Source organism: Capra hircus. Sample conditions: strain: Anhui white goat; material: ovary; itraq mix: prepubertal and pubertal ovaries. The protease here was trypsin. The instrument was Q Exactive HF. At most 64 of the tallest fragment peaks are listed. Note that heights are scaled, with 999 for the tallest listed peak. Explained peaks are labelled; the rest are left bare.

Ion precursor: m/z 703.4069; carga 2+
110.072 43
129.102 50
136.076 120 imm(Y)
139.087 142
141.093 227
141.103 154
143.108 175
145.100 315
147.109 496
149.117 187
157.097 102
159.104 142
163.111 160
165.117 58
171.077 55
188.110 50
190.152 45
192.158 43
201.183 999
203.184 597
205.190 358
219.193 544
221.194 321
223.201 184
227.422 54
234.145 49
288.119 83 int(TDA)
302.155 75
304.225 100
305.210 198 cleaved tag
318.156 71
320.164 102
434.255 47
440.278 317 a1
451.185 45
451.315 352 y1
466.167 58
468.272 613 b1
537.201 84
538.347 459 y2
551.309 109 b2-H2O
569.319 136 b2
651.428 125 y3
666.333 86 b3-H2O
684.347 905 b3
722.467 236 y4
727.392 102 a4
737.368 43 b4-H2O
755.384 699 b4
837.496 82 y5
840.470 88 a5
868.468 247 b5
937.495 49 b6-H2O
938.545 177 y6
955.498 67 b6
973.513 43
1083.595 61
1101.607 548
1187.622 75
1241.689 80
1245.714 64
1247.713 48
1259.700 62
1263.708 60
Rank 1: (itraq8)-YTDAISK(itraq8) (confidence 99%)
Monoisotopic mass: 1404.8074 Da | Precursor mass error: -5.8 ppm | Explained intensity: 42% | Backbone bonds with an ion: 6 of 6 | Observed mass: 1404.799 Da | Order taken from the database: none